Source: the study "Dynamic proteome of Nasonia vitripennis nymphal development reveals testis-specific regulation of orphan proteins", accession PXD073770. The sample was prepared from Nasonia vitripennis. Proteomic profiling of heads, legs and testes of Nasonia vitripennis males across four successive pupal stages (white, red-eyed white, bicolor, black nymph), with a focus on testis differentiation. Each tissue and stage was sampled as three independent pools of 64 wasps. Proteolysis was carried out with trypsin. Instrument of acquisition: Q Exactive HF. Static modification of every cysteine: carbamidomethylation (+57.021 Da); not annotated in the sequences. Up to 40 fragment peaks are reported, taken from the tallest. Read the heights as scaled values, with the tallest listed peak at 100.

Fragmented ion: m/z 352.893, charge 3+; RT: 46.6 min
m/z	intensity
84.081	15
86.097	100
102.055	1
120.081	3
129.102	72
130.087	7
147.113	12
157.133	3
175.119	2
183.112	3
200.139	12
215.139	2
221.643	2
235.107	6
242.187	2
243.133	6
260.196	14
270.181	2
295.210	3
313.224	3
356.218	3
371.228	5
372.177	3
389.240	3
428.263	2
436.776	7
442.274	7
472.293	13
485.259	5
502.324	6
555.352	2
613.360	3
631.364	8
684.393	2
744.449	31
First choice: IAKLELELK - 99%
Mods: none
Molecular formula: C49H89N11O14
Calculated monoisotopic mass: 1055.6590 Da
Intensity explained: 93%
Backbone bonds with an ion: 8 of 8
Observed mass: 1055.657 Da
Order not shown by the fragments: none
Identified fragments:
Imm-K-NH3	84.081
Imm-L/I	86.097
Imm-E	102.055
y1-H2O	129.102
y1-NH3	130.087
y1	147.113
a2	157.133
internal AK	200.139
internal LE-CO	215.139
y2-H2O	242.187
internal LE	243.133
y2	260.196
b3-H2O	295.210
b3	313.224
internal LEL	356.218
y3-H2O	371.228
internal ELE	372.177
y3	389.240
y7-NH3^2	428.263
y7^2	436.776
y8^2	472.293
internal LELE	485.259
y4	502.324
b5	555.352
y5-H2O	613.360
y5	631.364
y6	744.449